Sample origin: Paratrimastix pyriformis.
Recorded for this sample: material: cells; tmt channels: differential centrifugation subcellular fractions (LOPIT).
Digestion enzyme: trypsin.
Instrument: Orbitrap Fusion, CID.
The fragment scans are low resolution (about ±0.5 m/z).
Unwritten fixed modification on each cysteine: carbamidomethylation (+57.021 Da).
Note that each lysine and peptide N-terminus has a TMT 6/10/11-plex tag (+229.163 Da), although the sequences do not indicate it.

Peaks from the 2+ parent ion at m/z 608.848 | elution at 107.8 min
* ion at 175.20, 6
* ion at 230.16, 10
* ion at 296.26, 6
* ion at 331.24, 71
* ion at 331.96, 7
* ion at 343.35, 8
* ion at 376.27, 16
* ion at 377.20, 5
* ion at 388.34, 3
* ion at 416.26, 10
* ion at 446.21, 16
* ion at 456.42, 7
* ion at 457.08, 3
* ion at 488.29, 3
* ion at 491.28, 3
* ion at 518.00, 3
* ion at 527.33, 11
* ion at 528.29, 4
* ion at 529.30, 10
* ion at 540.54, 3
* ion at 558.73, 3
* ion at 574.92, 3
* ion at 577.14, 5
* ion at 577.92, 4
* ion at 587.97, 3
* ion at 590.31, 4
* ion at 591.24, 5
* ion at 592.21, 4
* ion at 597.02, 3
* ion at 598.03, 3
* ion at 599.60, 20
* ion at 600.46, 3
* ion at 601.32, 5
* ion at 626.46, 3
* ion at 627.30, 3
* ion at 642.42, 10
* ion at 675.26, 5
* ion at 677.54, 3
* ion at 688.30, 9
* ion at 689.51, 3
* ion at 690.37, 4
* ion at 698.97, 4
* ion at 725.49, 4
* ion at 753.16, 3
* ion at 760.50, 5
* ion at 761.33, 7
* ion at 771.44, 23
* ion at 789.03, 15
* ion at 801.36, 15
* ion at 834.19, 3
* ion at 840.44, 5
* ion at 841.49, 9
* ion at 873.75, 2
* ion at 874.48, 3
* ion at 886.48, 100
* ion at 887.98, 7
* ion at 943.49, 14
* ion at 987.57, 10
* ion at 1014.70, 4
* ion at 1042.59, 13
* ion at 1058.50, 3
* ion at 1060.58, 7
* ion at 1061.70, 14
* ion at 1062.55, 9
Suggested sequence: WLLEN[Deamidated]GVR, confident, 99%
PTMs: deamidation on N5
Formula: C53[13C]4H90N13[15N]O15
Explained intensity: 55%
Bonds covered: 7 of 7
Taxon: Paratrimastix pyriformis
Neutral mass: 1215.681 Da
Ions assigned:
* 886.48 = b5+
* 331.24 = y3+
* 771.44 = b4+
* 599.60 = parent-H2O++
* 446.21 = y4+
* 801.36 = y7+
* 943.49 = b6+
* 1042.59 = b7+
* 529.30 = b2+
* 642.42 = b3+
* 416.26 = b1+
* 688.30 = y6+
* 175.20 = y1+
* 388.34 = a1+